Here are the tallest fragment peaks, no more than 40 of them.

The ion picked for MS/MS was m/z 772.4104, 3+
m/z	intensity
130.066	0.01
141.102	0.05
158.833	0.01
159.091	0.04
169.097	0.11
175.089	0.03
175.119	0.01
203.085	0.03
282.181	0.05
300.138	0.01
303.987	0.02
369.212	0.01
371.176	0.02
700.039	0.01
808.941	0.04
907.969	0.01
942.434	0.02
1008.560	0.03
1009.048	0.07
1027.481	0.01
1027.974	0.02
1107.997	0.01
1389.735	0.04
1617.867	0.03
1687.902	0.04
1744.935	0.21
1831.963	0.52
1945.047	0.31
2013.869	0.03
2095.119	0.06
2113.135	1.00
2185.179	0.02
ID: MAPALSGANLTSPR[Methyl]VPLSAYER
Conf.: 20%
Runners-up: MAPALSGANLTSPRVPLSAYE[Methyl]R, 15%
Peaks accounted for (best match):
  141.102 int(AP-28)
  169.097 int(AP)
  175.089 a2
  175.119 y1
  203.085 b2
  282.181 int(PAL)
  300.138 b3
  369.212 int(PALS)
  371.176 b4
  808.941 y14^2+
  907.969 y17-17^2+
  1389.735 y12
  1687.902 y15
  1744.935 y16
  1831.963 y17
  1945.047 y18
  2095.119 y20-18
  2113.135 y20

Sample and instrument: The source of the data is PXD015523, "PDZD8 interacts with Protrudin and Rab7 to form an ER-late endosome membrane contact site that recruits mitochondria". Species of origin: Homo sapiens. Conditions of this sample: strain: HCT116; material: cells; treatment: DSP crosslinking; extract: immunoprecipitation, on-bead tryptic digest. The digest was prepared with trypsin. The spectra were recorded on Q Exactive Plus. The peak lists were processed by MaxQuant, which moves fragments of known charge to their 1+ m/z.